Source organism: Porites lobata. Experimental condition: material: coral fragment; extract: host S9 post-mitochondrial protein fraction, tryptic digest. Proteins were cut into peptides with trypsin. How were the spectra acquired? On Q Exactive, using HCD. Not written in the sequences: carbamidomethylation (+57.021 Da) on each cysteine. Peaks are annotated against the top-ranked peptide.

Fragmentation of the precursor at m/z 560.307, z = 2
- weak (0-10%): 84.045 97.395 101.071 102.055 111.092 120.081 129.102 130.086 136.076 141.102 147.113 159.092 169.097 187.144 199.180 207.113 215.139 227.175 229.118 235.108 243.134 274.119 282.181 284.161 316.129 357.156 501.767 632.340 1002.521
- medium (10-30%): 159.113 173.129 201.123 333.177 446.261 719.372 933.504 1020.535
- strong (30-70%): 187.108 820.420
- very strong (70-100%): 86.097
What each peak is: 84.045 -> imm. E-H2O | 86.097 -> imm. L/I | 102.055 -> imm. E | 129.102 -> y1-H2O | 130.086 -> y1-NH3 | 147.113 -> y1 | 159.092 -> imm. W | 159.113 -> a2 | 169.097 -> b2-H2O | 173.129 -> internal-SI-CO | 187.108 -> b2 | 187.144 -> internal-IT-CO | 201.123 -> internal-SI | 215.139 -> internal-IT | 274.119 -> internal-SW | 282.181 -> b3-H2O | 333.177 -> y3 | 446.261 -> y4 | 501.767 -> y9-H2O^2+ | 632.340 -> y5 | 719.372 -> y6 | 820.420 -> y7 | 933.504 -> y8 | 1002.521 -> y9-H2O | 1020.535 -> y9
ID: VSITSWLGEK, 99%
Mods: none
Calculated monoisotopic mass: 1118.5972 Da
Matched intensity: 86%
Bonds covered: 8 of 9
From protein: phosphoenolpyruvate carboxykinase (GTP) (PLOB_00004381, A0ABN8QBF0)
Position in protein: 378-387
Termini: one end was not made by the enzyme
Residues whose order the peaks leave open: G8-E9